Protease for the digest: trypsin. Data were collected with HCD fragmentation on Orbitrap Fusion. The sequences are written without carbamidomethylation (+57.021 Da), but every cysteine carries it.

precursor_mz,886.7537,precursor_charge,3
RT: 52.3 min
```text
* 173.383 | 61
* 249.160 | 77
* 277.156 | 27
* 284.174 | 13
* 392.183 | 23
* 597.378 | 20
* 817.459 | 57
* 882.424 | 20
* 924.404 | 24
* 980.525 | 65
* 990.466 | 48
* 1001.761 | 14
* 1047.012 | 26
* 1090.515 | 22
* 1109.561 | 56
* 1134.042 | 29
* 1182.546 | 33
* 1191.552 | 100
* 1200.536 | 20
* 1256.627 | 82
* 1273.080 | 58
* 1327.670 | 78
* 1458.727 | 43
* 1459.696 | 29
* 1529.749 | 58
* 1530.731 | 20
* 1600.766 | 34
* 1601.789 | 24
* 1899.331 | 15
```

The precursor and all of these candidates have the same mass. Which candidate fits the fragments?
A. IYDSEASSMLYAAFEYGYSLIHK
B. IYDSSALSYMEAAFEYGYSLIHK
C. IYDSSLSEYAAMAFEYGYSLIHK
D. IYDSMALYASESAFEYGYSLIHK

Choice C (IYDSSLSEYAAMAFEYGYSLIHK). How many b and y ions does each candidate match? 14 for A, 14 for B, 20 for C and 13 for D.

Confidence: 99%
Annotated peaks:
mz,ion
249.160,a2
277.156,b2
284.174,y2
392.183,b3
597.378,y5
817.459,y7
882.424,y15++
980.525,y8
990.466,y17++
1047.012,y18++
1090.515,y19++
1109.561,y9
1134.042,y20++
1182.546,b11-H2O
1191.552,y21++
1200.536,b11
1256.627,y10
1273.080,y22++
1327.670,y11
1458.727,y12
1529.749,y13
1600.766,y14